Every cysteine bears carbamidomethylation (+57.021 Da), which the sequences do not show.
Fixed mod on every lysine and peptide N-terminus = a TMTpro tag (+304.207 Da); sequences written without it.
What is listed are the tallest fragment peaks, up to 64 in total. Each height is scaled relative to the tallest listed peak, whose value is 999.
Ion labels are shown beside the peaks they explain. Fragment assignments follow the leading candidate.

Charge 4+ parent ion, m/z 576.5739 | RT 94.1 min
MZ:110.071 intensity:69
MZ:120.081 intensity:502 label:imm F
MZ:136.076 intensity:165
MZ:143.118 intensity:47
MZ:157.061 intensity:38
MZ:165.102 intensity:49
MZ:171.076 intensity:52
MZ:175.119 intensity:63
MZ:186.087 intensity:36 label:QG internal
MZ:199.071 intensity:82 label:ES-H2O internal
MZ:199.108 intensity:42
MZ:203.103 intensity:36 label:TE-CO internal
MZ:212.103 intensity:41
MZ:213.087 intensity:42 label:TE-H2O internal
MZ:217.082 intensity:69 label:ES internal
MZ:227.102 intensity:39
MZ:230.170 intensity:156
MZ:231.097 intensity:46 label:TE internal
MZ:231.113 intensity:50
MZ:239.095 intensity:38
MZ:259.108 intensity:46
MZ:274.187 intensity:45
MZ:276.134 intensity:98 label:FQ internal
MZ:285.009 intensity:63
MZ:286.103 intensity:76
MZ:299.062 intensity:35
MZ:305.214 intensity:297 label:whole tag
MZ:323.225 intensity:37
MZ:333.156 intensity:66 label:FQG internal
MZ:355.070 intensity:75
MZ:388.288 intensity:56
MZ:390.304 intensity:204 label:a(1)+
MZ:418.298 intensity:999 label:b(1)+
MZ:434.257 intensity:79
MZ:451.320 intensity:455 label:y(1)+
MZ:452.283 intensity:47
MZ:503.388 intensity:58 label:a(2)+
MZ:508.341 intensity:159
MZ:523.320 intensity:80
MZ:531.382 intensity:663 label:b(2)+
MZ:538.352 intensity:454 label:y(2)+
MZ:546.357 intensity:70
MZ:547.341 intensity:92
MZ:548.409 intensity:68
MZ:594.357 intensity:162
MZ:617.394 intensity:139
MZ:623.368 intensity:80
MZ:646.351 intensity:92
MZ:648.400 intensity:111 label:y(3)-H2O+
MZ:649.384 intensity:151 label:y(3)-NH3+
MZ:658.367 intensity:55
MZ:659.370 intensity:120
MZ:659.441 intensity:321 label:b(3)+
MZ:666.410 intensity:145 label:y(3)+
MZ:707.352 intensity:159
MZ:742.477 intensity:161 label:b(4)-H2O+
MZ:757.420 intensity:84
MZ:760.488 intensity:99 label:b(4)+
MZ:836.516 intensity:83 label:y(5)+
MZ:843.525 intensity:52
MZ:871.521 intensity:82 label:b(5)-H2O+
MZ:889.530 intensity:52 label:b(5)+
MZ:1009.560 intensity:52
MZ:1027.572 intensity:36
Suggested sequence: LLQTESSEFQGLQSK
Probability correct: 99%
PTMs: only the fixed ones | Molecular formula: C89[13C]14H169N21[15N]4O33 | Error: -0.0 ppm | Bonds covered: 9 of 14 | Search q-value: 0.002 | From protein: Inhibitor of nuclear factor kappa-B kinase-interacting protein (Ikbip, Q9DBZ1) | Taxon: Mus musculus | Observed mass: 2302.266 Da | Residues whose order the peaks leave open: S6-Q10, G11-L12

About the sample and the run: The analysed material came from Mus musculus. The digesting enzyme was trypsin. Instrument: Orbitrap Fusion Lumos.